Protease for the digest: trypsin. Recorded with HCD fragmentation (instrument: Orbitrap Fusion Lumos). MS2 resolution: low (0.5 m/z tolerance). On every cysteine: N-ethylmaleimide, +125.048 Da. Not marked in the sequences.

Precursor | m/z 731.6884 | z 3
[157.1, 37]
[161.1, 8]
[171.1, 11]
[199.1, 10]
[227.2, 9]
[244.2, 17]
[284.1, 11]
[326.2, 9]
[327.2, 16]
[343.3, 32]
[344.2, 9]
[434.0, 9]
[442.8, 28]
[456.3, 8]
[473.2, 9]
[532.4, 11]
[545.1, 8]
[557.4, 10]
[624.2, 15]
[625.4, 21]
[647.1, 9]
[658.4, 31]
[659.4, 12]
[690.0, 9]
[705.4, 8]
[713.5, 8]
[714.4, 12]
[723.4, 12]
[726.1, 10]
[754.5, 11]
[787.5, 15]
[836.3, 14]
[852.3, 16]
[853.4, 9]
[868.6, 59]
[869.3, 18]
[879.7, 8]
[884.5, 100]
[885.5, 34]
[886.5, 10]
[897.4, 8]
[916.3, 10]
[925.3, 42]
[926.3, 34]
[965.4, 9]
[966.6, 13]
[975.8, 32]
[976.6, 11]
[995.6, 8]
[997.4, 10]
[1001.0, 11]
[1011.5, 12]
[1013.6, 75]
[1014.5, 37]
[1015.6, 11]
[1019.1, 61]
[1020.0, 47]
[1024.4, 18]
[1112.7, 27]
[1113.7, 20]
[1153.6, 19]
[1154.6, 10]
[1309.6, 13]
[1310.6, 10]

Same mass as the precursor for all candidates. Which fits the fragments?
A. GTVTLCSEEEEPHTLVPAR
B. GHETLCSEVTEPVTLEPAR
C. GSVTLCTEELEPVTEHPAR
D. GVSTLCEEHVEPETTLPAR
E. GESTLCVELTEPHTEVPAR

Option D, GVSTLCEEHVEPETTLPAR.

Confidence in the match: 0.99
Fragment ions: 157.1: b2, 244.2: b3, 326.2: y3-NH3, 327.2: b4-H2O, 343.3: y3, 442.8: y8^2, 456.3: y4, 532.4: b9-H2O^2, 557.4: y5, 625.4: y11^2, 658.4: y6, 659.4: y6 isotope, 690.0: y12^2, 754.5: y13^2, 787.5: y7, 868.6: y14^2, 869.3: b15^2, 884.5: y8, 885.5: y8 isotope, 925.3: y15^2, 975.8: y16^2, 995.6: y9-H2O, 1001.0: b18-H2O^2, 1013.6: y9, 1014.5: y9 isotope, 1019.1: y17^2, 1112.7: y10, 1113.7: y10 isotope, 1309.6: b11, 1310.6: b11 isotope